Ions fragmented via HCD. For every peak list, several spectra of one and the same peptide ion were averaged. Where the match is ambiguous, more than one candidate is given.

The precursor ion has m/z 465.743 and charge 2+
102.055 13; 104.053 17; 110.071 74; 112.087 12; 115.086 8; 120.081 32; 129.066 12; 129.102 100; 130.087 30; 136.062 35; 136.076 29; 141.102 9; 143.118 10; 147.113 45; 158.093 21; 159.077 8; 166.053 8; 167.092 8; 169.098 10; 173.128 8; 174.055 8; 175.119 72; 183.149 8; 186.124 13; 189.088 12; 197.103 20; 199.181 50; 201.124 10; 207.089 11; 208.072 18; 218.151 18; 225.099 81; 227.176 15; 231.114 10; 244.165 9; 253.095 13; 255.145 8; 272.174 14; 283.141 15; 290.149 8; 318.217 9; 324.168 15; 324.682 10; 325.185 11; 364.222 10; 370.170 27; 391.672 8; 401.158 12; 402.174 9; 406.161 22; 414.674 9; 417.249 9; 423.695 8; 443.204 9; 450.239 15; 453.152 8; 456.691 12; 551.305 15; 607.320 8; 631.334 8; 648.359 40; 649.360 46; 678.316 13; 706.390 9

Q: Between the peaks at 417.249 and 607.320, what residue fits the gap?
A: The gap is 190.071, which matches tryptophan (W) with oxidation to kynurenine, residue mass 190.074.

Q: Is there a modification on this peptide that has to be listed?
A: Yes. Modification list: oxidation to kynurenine on W4.

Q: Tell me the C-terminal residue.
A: Lysine (K).

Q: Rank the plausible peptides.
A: SHVW(+3.99)GNVK [99%]

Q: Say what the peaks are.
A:
147.11: y1
417.25: y4
607.32: y5
706.39: y6
225.10: b2
324.17: b3
129.10: y1-H2O
130.09: y1-NH3
207.09: b2-H2O
197.10: a2
110.07: Imm-H

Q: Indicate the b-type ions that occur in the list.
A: b2 and b3.

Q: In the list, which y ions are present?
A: y1, y4, y5 and y6.